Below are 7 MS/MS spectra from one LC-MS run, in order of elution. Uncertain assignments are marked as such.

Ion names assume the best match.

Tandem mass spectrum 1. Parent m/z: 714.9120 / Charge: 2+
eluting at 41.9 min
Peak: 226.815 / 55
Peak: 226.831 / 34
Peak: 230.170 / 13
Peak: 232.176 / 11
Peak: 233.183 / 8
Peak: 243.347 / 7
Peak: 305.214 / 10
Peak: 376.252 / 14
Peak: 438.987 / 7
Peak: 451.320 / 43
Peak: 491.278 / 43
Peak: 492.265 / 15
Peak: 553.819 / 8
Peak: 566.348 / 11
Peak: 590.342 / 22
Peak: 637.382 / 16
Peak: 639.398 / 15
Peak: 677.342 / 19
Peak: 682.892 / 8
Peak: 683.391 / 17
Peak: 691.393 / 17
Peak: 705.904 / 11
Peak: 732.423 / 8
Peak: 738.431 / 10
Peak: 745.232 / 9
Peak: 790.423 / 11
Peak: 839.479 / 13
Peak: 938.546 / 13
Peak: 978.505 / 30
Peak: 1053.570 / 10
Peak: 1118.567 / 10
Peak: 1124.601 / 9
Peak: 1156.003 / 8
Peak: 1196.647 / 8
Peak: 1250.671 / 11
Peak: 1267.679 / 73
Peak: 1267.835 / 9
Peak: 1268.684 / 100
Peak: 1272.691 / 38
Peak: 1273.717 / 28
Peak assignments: {"y1": 451.32, "y2": 566.35, "y3": 637.38, "y4": 738.43, "y5": 839.48, "y6": 938.55, "y7": 1053.57, "b1": 376.25, "b2": 491.28, "b3": 590.34, "b4": 691.39, "b7": 978.51, "precursor-H2O++": 705.90, "tag ion": 305.21}
Sequences that fit:
  (tmtpro)-ADVTTADK(tmtpro) (confidence 0.99)
Modified residues: a TMTpro tag on the N-terminus and a TMTpro tag on K8
Molecular formula: C49[13C]14H107N11[15N]4O21
Mass error: -1.6 ppm
Matched intensity: 33%
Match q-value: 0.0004

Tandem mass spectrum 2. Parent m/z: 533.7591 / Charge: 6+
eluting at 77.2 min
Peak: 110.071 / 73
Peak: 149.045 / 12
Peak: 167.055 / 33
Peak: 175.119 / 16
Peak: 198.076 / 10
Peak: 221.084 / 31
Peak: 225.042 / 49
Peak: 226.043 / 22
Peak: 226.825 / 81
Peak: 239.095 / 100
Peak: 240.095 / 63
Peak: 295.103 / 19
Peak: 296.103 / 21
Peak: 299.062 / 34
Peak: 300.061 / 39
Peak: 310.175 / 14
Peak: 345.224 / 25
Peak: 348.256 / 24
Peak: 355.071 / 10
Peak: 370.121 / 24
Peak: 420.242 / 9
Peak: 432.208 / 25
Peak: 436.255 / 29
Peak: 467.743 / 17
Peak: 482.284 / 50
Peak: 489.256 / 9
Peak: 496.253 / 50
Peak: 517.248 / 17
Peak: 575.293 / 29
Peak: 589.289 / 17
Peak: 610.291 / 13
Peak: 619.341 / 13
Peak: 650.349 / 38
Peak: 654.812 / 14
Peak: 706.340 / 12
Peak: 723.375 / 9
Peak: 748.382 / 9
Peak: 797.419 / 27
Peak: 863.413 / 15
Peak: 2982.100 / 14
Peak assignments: {"y1": 175.12, "y3": 345.22, "y4": 482.28, "y5": 619.34, "y5++": 310.18, "y6": 748.38, "y7": 863.41, "y7++": 432.21, "y12++": 706.34, "b1": 436.26, "b3": 650.35, "b4": 797.42, "b5++": 467.74, "b6++": 496.25, "b7++": 589.29, "b8++": 654.81, "Imm-H": 110.07}
Sequences that fit:
  (tmtpro)-MVDFHGWMMPLHYGSQIDEHHAVR (confidence 0.65)
  (tmtpro)-MVDFHGWMMPLHYGSQLDEHHAVR (confidence 0.35)

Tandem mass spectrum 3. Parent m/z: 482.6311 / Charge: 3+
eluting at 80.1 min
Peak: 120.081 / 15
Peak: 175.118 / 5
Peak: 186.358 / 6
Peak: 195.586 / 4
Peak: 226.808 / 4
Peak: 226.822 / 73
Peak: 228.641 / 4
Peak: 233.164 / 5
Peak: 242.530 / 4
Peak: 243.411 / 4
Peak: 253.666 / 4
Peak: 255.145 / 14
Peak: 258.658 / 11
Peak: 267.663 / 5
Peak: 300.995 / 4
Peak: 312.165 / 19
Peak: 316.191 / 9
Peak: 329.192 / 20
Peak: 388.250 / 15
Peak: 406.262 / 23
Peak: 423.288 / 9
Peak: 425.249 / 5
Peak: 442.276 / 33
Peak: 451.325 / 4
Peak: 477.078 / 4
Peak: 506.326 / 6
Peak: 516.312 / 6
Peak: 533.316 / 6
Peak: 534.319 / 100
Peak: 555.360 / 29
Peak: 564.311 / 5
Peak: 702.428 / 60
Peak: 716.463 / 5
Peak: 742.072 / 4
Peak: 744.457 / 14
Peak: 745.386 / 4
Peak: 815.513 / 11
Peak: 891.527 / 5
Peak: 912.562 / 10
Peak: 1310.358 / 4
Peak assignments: {"y1": 175.12, "y3": 329.19, "y4": 442.28, "y5": 555.36, "y6": 702.43, "y7": 815.51, "y8": 912.56, "b1": 406.26, "b2": 534.32, "b4": 744.46, "b5": 891.53, "y2-NH3": 255.15, "y3-NH3": 312.17, "y4-NH3": 425.25, "b2-H2O": 516.31, "a2": 506.33, "a4": 716.46, "Imm-F": 120.08}
Sequences that fit:
  (tmtpro)-TQPLFLIGPR (confidence 0.99)
Modified residues: a TMTpro tag on the N-terminus
Molecular formula: C62[13C]7H113N15[15N]2O16
Mass error: -0.8 ppm
Matched intensity: 67%
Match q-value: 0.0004

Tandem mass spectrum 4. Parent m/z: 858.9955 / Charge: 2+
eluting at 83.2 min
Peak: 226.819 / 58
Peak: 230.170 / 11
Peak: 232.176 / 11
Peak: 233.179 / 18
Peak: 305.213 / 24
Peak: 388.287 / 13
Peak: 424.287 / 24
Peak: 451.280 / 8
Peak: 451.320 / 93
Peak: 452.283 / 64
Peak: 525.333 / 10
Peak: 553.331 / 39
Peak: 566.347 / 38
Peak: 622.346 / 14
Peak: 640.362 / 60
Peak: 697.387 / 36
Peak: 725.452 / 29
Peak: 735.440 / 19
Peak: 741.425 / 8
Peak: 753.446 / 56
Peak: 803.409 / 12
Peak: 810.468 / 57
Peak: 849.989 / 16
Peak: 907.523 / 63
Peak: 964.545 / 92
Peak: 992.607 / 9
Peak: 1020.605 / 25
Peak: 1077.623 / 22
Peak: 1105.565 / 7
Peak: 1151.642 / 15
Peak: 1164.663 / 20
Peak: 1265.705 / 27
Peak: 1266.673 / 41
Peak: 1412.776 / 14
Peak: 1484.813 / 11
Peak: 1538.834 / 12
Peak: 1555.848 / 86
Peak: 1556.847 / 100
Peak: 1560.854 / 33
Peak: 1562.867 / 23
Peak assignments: {"y1": 451.32, "y2": 566.35, "y3": 697.39, "y6": 964.55, "y7": 1077.62, "y8": 1164.66, "y9": 1265.71, "b1": 452.28, "b2": 553.33, "b3": 640.36, "b4": 753.45, "b5": 810.47, "b6": 907.52, "b7": 1020.61, "b8": 1151.64, "b9": 1266.67, "b3-H2O": 622.35, "b4-H2O": 735.44, "a1": 424.29, "a2": 525.33, "a4": 725.45, "a7": 992.61, "precursor-H2O++": 849.99, "tag ion": 305.21}
Sequences that fit:
  (tmtpro)-FTSLGPLMDK(tmtpro) (confidence 0.99)
Modified residues: a TMTpro tag on the N-terminus and a TMTpro tag on K10
Molecular formula: C66[13C]14H131N13[15N]4O21S
Mass error: -0.7 ppm
Matched intensity: 68%
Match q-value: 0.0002

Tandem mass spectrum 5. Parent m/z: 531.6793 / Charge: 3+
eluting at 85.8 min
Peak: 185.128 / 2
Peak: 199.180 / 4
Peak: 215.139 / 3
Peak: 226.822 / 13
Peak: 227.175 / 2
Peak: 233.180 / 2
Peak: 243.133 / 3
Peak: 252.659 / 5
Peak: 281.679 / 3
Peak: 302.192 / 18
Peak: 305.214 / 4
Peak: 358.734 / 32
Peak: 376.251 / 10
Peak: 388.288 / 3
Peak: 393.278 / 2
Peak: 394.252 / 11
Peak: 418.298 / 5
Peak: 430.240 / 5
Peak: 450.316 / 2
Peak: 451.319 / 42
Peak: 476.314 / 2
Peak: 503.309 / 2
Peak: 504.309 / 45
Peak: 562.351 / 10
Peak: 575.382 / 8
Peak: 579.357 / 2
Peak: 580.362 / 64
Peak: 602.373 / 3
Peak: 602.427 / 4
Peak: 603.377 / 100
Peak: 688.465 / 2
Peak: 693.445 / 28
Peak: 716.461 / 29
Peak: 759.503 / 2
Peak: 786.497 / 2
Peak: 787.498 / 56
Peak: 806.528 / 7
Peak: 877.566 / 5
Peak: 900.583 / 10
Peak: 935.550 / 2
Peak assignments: {"y1": 451.32, "y2": 580.36, "y3": 693.45, "y4": 806.53, "y5": 877.57, "b1": 376.25, "b2": 504.31, "b3": 603.38, "b4": 716.46, "b5": 787.50, "b6": 900.58, "y2-H2O": 562.35, "y2-H2O++": 281.68, "a2": 476.31, "a3": 575.38, "a4": 688.47, "a5": 759.50, "LA internal": 185.13, "LL-CO internal": 199.18, "LE-CO internal": 215.14, "LL internal": 227.18, "LE internal": 243.13, "tag ion": 305.21}
Sequences that fit:
  (tmtpro)-AQVLALLEK(tmtpro) (confidence 0.99)
Modified residues: a TMTpro tag on the N-terminus and a TMTpro tag on K9
Molecular formula: C61[13C]14H131N13[15N]4O19
Mass error: +0.2 ppm
Matched intensity: 80%
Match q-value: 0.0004

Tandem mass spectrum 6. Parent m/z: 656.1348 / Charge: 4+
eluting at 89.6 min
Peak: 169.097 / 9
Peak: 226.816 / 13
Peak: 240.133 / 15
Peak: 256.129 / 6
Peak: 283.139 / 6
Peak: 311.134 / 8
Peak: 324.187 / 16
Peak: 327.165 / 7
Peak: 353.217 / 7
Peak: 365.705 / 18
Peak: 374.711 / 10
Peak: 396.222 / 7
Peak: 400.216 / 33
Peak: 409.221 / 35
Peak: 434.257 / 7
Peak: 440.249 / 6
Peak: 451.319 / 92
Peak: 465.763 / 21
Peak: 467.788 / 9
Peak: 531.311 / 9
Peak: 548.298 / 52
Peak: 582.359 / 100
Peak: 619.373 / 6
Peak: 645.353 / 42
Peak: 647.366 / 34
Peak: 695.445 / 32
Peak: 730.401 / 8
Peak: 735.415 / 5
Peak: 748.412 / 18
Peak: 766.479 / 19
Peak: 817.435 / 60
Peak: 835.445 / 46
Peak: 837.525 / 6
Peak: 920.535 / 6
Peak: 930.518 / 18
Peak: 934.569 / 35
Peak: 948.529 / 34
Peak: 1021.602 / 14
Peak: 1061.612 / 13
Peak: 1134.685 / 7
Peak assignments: {"y1": 451.32, "y2": 582.36, "y3": 695.45, "y4": 766.48, "y6": 934.57, "y6++": 467.79, "y7": 1021.60, "y8": 1134.69, "b1": 434.26, "b2": 548.30, "b3": 647.37, "b4": 748.41, "b5": 835.45, "b6": 948.53, "b7": 1061.61, "b4-H2O": 730.40, "b5-H2O": 817.44, "b6-H2O": 930.52, "a3": 619.37, "a6": 920.54, "PA internal": 169.10, "PAA internal": 240.13, "SPA internal": 256.13, "SPAA internal": 327.17, "PAAL internal": 353.22}
Sequences that fit:
  (tmtpro)-ENVTSIIGNGVVLSPAALMK(tmtpro) (confidence 0.99)
Modified residues: a TMTpro tag on the N-terminus and a TMTpro tag on K20
Molecular formula: C104[13C]14H203N25[15N]4O34S
Mass error: -0.7 ppm
Matched intensity: 74%
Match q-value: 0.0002

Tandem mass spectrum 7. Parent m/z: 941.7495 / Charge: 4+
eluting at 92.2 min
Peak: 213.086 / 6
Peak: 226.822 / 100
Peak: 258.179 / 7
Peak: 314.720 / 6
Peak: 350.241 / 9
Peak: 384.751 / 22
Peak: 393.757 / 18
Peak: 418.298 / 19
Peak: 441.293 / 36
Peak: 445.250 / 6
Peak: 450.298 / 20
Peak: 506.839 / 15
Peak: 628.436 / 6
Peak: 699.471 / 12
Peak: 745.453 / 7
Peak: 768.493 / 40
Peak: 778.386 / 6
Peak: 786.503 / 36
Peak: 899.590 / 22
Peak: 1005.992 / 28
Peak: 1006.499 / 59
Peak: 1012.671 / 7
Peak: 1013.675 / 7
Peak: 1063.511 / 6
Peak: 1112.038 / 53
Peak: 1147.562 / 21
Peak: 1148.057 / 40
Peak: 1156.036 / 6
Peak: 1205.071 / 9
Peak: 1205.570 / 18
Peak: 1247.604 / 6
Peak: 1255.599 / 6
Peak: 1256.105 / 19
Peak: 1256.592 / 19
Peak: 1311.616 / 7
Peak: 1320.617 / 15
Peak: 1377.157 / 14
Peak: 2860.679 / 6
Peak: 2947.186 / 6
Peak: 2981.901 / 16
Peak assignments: {"y4": 445.25, "y14++": 778.39, "y18++": 1005.99, "y19++": 1063.51, "y20++": 1112.04, "y21++": 1147.56, "y22++": 1205.07, "y23++": 1255.60, "b1": 418.30, "b3": 628.44, "b4": 699.47, "b5": 786.50, "b6": 899.59, "b7": 1012.67, "b5-H2O": 768.49, "y18++ isotope": 1006.50, "b7 isotope": 1013.68, "y21++ isotope": 1148.06, "y22++ isotope": 1205.57}
Sequences that fit:
  (tmtpro)-LPLASLLLETDAPDMPLNGFQGQPNRPEQAAR (confidence 0.90)
Modified residues: a TMTpro tag on the N-terminus
Molecular formula: C159[13C]7H268N44[15N]2O51S
Mass error: +0.0 ppm
Matched intensity: 53%
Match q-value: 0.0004

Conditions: The protease here was trypsin. Which instrument? Orbitrap Fusion Lumos.